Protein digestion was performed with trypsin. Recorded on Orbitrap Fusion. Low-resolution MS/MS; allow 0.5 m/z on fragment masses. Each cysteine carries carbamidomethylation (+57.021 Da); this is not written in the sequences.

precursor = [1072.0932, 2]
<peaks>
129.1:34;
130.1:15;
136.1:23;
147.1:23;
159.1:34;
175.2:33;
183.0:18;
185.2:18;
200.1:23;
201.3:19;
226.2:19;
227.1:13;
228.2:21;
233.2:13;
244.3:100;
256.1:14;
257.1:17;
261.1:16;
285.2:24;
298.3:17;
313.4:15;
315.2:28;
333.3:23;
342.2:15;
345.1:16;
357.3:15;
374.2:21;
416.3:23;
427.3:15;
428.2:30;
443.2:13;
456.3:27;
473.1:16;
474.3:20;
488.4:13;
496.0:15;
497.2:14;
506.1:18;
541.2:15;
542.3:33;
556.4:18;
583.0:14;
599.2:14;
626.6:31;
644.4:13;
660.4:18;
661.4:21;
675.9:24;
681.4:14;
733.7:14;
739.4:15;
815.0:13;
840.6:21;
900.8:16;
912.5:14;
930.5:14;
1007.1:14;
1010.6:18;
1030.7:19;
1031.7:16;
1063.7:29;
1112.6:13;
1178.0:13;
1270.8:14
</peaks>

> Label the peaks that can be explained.
| m/z | ion |
|---|---|
| 147.1 | y1+ +K |
| 244.3 | y2+ +P |
| 315.2 | y3+ +A |
| 416.3 | y4+ +T |
| 660.4 | y6+ +ML |
| 256.1 | b2+ +RV |
| 428.2 | b4+ +GD |
| 541.2 | b5+ +I |
| 840.6 | b8+ +TVV |
| 1010.6 | b10+ +AV |
| 226.2 | y2-H2O+ |
| 626.6 | b13-H2O++ |
| 129.1 | a1+ |
| 228.2 | a2+ |
| 285.2 | a3+ |

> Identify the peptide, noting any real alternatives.
RVGDITVVAVTGTVDMLTAPK, probability 99%

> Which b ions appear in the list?
b2, b4, b5, b8 and b10.

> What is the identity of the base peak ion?
The peak at m/z 244.3 is y2+: the last 2 residues (PK), charge 1+.

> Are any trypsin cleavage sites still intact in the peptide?
The sequence shows 1: after R1.